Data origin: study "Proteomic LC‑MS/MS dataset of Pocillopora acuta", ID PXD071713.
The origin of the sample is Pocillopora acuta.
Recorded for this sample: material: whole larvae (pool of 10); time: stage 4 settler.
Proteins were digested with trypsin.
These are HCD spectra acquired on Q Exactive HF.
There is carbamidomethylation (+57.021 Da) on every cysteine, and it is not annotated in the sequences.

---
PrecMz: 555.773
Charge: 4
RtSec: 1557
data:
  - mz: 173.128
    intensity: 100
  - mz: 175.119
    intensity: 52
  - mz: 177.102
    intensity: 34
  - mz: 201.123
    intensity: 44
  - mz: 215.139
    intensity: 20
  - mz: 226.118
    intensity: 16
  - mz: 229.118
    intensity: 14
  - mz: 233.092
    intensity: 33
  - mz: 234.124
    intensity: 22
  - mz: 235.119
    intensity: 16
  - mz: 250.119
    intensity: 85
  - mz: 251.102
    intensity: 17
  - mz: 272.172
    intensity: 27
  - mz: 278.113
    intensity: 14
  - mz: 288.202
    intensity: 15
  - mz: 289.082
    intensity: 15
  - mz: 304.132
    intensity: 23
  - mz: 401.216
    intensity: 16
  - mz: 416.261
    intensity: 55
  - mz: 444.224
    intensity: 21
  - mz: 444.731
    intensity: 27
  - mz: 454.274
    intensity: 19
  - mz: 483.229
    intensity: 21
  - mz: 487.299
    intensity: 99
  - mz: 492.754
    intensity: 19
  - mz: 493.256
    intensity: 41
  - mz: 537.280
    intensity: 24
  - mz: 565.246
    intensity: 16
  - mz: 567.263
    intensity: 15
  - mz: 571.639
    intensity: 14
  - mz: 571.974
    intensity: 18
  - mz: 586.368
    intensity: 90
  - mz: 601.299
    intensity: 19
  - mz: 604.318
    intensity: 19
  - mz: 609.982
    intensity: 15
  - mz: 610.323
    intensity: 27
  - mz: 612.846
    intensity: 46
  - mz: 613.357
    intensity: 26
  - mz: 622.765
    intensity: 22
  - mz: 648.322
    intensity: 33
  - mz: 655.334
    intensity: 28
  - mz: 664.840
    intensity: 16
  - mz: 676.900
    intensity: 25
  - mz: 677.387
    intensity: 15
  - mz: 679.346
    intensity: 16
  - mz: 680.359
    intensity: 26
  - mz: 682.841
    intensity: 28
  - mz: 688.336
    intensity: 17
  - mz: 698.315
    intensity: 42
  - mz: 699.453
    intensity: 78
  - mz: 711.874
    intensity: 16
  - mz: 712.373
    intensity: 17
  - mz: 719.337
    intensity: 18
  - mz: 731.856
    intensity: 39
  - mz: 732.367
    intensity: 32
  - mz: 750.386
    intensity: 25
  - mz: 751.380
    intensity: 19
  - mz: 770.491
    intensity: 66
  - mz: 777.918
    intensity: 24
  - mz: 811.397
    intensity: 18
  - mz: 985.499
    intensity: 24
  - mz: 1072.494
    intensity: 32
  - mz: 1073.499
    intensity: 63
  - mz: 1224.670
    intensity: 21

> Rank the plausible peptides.
  NYDDGTSDKPYGHALVAGIAR, probability 99%

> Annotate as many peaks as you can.
y1: 175.12
a2: 250.12
b2: 278.11
y4: 416.26
y9²⁺: 454.27
y5: 487.30
y17³⁺: 571.64
y17³⁺ isotope: 571.97
y6: 586.37
y18³⁺: 609.98
y12²⁺: 612.85
y19³⁺: 648.32
y13²⁺: 676.90
y7: 699.45
y8: 770.49
y15²⁺: 777.92
y12: 1224.67